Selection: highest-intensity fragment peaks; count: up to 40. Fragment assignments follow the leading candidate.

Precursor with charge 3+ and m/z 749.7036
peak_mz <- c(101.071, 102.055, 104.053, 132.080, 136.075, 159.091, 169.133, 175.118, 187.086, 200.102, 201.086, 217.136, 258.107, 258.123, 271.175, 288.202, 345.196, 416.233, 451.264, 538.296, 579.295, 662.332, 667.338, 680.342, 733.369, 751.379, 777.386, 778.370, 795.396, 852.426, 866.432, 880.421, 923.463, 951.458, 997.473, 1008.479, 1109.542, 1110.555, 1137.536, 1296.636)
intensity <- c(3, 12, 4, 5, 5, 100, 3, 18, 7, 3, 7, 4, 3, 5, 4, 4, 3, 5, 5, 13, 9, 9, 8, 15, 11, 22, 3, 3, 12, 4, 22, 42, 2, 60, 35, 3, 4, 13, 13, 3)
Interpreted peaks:
175.118 → y(1)
288.202 → y(2)
451.264 → y(3)
538.296 → y(4)
667.338 → y(5)
795.396 → y(6)
866.432 → y(7)
997.473 → y(8)
1110.555 → y(9)
1296.636 → y(10)
345.196 → b(1)
416.233 → b(2)
579.295 → b(3)
680.342 → b(4)
751.379 → b(5)
880.421 → b(6)
951.458 → b(7)
1137.536 → b(8)
271.175 → y(2)-NH3
777.386 → y(6)-H2O
778.370 → y(6)-NH3
662.332 → b(4)-H2O
733.369 → b(5)-H2O
852.426 → a(6)
923.463 → a(7)
1109.542 → a(8)
200.102 → int. AQ
201.086 → int. AE
258.107 → int. QE
258.123 → int. AW
101.071 → imm(Q)
102.055 → imm(E)
104.053 → imm(M)
136.075 → imm(Y)
159.091 → imm(W)
Match: [+229.1629]-DAYTAEAWIMAQESYLR
Estimated confidence: 99%
Elemental formula: C98[13C]4H152N23[15N]O31S
Calculated mass: 2246.0881 Da
Share of listed intensity explained: 96%
Backbone bonds with an ion: 16 of 16
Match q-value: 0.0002
Taxon: Nematostella vectensis
Measured neutral mass: 2246.089 Da
Residues whose order the peaks leave open: none

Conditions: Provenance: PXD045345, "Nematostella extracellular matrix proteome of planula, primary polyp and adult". Sample organism: Nematostella vectensis. Recorded for this sample: material: decellularized mesoglea (extracellular matrix). The peptides result from digestion with trypsin. Recorded on Q Exactive.